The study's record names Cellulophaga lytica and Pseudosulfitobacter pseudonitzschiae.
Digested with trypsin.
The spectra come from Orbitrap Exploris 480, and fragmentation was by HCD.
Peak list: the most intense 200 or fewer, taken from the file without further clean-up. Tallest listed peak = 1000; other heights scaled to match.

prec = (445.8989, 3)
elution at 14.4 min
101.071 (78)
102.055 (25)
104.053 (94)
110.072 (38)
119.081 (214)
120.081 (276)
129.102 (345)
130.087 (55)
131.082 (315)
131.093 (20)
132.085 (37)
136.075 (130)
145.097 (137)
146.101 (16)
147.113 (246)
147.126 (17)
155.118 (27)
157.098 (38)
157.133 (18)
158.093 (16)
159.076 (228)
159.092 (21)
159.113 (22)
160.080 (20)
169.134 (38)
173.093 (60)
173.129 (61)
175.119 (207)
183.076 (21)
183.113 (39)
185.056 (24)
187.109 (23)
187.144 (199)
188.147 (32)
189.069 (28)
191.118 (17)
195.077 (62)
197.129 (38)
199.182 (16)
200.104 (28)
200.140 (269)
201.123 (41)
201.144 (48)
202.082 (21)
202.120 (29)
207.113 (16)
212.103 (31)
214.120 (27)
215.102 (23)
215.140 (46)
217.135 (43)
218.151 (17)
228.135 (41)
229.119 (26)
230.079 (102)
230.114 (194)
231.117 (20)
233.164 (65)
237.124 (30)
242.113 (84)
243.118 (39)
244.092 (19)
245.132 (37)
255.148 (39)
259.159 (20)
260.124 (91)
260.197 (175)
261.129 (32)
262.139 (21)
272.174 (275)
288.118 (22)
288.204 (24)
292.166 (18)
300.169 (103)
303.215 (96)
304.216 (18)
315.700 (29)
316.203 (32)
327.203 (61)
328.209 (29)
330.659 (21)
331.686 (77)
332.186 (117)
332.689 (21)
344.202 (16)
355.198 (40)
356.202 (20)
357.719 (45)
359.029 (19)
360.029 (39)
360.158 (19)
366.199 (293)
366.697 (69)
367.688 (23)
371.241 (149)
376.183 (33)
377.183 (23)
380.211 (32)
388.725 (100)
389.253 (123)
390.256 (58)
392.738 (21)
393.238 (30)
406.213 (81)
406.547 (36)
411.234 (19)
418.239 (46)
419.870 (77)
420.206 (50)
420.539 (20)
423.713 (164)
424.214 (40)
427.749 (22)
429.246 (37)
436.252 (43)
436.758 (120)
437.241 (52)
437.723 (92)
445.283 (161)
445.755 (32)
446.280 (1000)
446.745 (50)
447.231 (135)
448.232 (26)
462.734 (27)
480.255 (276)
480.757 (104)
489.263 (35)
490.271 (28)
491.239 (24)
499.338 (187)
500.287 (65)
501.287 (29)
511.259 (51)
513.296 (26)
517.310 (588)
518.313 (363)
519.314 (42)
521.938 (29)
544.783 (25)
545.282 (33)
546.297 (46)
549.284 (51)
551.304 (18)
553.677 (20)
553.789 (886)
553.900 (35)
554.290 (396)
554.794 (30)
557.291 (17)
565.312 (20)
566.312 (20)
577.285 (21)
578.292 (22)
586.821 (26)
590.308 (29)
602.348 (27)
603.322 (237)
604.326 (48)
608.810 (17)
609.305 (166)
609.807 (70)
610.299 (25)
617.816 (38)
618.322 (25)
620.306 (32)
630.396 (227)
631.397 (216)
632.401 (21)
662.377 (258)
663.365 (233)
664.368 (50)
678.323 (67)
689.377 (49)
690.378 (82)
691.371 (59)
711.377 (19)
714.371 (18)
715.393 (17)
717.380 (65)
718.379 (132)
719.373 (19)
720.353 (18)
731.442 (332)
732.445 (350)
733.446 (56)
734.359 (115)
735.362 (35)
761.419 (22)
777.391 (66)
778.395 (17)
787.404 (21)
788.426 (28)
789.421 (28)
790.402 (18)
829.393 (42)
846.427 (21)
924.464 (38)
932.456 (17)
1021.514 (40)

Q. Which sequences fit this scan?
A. TQFLDSNGAARR
Certainty: 99%
Other candidates: none

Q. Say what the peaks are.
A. 175.119 -> y1, 366.199 -> y7++, 423.713 -> y8++, 480.255 -> y9++, 553.789 -> y10++, 617.816 -> y11++, 230.114 -> b2, 158.093 -> y1-NH3, 714.371 -> y7-NH3, 829.393 -> y8-NH3, 544.783 -> y10-H2O++, 608.810 -> y11-H2O++, 609.305 -> y11-NH3++, 212.103 -> b2-H2O, 360.158 -> b3-NH3, 202.120 -> a2, 200.104 -> int(GAA), 356.202 -> int(GAAR), 101.071 -> Imm-Q, 120.081 -> Imm-F, 231.117 -> b2 isotope, 366.697 -> y7++ isotope, 424.214 -> y8++ isotope, 480.757 -> y9++ isotope, 545.282 -> y10-H2O++ isotope, 554.290 -> y10++ isotope, 554.794 -> y10++ 2nd isotope, 609.807 -> y11-NH3++ isotope, 618.322 -> y11++ isotope
Probably co-isolated: TADLINDK, charge 2, m/z 445.24; its peaks: 147.113 -> y1, 173.093 -> b2, 262.139 -> y2, 288.118 -> b3, 376.183 -> y3, 602.348 -> y5, 717.380 -> y6